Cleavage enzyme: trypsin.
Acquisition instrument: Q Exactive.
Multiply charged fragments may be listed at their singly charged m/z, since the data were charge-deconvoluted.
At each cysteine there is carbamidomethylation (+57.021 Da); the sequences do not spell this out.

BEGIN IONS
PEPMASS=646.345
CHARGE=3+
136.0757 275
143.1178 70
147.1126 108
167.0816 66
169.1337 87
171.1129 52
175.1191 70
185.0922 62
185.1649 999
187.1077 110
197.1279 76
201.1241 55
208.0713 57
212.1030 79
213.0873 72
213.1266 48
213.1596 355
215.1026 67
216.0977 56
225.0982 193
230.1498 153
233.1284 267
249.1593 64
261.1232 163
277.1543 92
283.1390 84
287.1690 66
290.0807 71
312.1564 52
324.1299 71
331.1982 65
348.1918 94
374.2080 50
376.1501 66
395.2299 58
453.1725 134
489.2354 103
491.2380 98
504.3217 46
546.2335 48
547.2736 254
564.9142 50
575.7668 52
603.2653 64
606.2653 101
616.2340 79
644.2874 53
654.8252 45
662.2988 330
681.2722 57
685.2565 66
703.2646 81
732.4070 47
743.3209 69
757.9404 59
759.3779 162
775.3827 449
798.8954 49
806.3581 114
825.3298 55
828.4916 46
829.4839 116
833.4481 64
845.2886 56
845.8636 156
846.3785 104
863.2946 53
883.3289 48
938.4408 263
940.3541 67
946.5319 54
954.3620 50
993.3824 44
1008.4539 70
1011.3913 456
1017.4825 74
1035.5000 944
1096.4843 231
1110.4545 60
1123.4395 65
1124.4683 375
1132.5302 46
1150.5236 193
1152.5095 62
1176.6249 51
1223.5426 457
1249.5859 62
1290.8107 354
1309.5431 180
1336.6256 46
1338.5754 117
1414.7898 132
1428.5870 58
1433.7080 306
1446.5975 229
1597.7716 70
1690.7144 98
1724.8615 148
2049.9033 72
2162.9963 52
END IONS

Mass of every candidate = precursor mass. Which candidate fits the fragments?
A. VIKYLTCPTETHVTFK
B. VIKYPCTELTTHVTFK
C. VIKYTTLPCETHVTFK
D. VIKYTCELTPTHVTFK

B
The counts of b and y ions that match are 8 for A, 11 for B, 8 for C and 8 for D.

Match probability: 99%
Labelled peaks: 185.1649 is a2+, 213.1596 is b2+, 1433.7080 is y12+, 136.0757 is imm(Y), 1724.8615 is y14+, 147.1126 is y1+, 348.1918 is internal-VTF, 277.1543 is y2-NH3+, 833.4481 is y7+, 395.2299 is y3+, 946.5319 is y8+, 1176.6249 is y10+, 798.8954 is y13++, 732.4070 is y6+, 504.3217 is b4+